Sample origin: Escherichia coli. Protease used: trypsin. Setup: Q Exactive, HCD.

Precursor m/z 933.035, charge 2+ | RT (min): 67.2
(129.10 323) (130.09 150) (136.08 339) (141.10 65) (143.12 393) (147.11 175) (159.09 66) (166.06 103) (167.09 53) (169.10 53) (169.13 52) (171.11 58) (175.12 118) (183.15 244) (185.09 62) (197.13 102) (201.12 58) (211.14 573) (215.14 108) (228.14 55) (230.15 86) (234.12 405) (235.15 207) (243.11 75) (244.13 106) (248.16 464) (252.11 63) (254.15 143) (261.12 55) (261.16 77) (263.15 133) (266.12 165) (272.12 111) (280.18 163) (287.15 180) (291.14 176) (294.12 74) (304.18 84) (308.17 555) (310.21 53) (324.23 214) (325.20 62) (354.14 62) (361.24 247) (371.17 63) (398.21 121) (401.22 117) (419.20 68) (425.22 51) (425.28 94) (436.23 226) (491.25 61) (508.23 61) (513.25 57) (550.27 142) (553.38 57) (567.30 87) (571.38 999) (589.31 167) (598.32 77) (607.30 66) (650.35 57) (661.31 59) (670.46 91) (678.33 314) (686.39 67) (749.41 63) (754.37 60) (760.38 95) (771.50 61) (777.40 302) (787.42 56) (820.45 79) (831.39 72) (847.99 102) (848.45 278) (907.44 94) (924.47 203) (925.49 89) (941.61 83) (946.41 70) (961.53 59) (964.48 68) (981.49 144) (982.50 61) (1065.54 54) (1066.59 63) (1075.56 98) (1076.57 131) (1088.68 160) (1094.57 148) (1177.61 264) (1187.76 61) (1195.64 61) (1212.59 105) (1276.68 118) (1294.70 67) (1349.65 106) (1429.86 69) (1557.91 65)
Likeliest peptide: (cam)-LHQNQVFGLTVPLITK
Match confidence: 60%
Could also be: LH(cam)QNQVFGLTVPLITK (15%)
Neutral mass: 1864.055 Da
Annotated peaks, assuming the first: y1-H2O = 129.10 | y1-NH3 = 130.09 | a1 = 143.12 | y1 = 147.11 | internal VP-CO = 169.13 | b1 = 171.11 | internal PL-CO = 183.15 | internal VP = 197.13 | internal TV = 201.12 | internal PL = 211.14 | internal LT = 215.14 | internal QV = 228.14 | y2-H2O = 230.15 | internal QN = 243.11 | y2 = 248.16 | internal HQ = 266.12 | a2 = 280.18 | b2 = 308.17 | internal VPL = 310.21 | internal PLI = 324.23 | y3 = 361.24 | internal QNQ = 371.17 | b3-NH3 = 419.20 | internal PLIT = 425.28 | b3 = 436.23 | b8++ = 491.25 | b4 = 550.27 | y5-H2O = 553.38 | y5 = 571.38 | b10-H2O++ = 589.31 | b10++ = 598.32 | b5-NH3 = 661.31 | y6 = 670.46 | b5 = 678.33 | a6 = 749.41 | b6-NH3 = 760.38 | y7 = 771.50 | b6 = 777.40 | y15++ = 847.99 | b7-NH3 = 907.44 | b7 = 924.47 | y9 = 941.61 | b8 = 981.49 | b9-H2O = 1076.57 | y10 = 1088.68 | b9 = 1094.57 | b10-H2O = 1177.61 | y11 = 1187.76 | b10 = 1195.64 | b11-H2O = 1276.68 | b11 = 1294.70 | y13 = 1429.86 | y14 = 1557.91